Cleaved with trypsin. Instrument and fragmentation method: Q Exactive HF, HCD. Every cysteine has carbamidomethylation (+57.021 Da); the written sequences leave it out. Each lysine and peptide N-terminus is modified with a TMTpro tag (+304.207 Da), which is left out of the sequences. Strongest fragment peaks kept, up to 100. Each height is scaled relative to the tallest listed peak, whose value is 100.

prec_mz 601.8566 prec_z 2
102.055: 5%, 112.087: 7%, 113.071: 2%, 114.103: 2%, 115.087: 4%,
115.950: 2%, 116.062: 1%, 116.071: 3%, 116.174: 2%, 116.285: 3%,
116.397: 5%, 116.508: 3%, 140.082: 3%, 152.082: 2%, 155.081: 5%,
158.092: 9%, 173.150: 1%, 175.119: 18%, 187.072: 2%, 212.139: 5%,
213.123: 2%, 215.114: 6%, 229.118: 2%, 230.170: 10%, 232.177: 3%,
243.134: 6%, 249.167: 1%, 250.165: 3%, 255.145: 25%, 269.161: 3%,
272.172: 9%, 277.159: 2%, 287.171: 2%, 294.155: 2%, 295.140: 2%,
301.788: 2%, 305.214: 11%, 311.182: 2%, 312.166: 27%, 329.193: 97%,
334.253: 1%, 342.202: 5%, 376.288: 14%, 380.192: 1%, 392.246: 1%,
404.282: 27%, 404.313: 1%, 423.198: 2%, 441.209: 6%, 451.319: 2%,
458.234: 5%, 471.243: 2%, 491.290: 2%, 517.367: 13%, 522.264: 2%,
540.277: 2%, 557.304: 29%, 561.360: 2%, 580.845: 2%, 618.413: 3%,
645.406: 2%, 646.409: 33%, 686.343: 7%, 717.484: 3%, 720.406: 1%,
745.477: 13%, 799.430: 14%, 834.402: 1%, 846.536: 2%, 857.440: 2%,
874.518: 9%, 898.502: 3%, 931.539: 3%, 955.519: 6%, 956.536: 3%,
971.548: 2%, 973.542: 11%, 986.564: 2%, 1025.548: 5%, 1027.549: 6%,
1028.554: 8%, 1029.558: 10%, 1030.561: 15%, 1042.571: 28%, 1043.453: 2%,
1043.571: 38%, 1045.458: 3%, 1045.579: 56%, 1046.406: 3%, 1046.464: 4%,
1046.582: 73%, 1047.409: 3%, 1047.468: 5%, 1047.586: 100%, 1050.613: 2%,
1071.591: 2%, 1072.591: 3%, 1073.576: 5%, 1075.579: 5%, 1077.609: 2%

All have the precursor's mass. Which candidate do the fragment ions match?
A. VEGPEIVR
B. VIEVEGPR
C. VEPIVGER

B, that is, VIEVEGPR.

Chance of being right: 0.99
Labelled peaks: 175.119 = y1, 272.172 = y2, 329.193 = y3, 458.234 = y4, 557.304 = y5, 686.343 = y6, 799.430 = y7, 404.282 = b1, 517.367 = b2, 646.409 = b3, 745.477 = b4, 874.518 = b5, 931.539 = b6, 158.092 = y1-NH3, 255.145 = y2-NH3, 311.182 = y3-H2O, 312.166 = y3-NH3, 441.209 = y4-NH3, 540.277 = y5-NH3, 376.288 = a1, 618.413 = a3, 717.484 = a4, 342.202 = int IEV, 471.243 = int IEVE, 102.055 = Imm-E, 112.087 = Imm-R-NH3, 305.214 = cleaved tag